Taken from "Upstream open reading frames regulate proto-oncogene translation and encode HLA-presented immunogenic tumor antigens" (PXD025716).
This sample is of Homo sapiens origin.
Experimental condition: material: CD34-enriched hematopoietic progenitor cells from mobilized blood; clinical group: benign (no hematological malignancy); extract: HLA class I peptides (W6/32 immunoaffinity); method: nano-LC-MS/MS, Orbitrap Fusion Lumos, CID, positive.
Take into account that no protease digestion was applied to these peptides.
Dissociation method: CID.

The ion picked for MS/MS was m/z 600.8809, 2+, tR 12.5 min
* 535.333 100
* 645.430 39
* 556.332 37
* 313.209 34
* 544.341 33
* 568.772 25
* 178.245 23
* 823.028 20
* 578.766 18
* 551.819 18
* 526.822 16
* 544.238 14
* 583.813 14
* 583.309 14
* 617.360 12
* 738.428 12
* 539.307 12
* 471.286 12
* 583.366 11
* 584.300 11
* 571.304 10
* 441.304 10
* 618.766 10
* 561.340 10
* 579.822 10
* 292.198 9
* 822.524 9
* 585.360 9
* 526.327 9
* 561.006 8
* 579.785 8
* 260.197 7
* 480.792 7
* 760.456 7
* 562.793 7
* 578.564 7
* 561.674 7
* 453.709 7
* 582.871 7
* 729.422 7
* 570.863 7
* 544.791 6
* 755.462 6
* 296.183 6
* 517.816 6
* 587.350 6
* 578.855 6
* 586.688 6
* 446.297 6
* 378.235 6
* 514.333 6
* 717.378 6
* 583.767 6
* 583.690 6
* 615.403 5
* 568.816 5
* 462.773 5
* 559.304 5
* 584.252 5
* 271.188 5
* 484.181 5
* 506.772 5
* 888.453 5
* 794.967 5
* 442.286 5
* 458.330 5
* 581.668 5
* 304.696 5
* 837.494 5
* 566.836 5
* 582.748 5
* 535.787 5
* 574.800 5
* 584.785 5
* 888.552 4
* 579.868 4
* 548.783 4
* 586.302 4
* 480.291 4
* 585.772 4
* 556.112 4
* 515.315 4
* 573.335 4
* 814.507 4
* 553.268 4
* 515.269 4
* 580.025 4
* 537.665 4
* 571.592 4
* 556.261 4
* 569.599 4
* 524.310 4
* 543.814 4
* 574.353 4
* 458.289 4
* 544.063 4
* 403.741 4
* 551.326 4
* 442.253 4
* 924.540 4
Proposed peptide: RRKDAKSVKI
Confidence: 0.99
Could also be: nothing close
Formula: C51H97N19O14; Mass error: +0.8 ppm; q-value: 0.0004; Observed mass: 1199.747 Da; Stretches of unproven order: A5-K6, S7-V8
Assigned peaks: 535.333 is b9^2; 645.430 is y6; 556.332 is b4; 313.209 is b2; 526.822 is b9-NH3^2; 539.307 is b4-NH3; 471.286 is b8^2; 441.304 is b3; 526.327 is b9-H2O^2; 260.197 is y2; 760.456 is y7; 755.462 is b6; 296.183 is b2-NH3; 446.297 is y4; 378.235 is b6^2; 462.773 is b8-NH3^2; 888.552 is y8; 924.540 is b8-NH3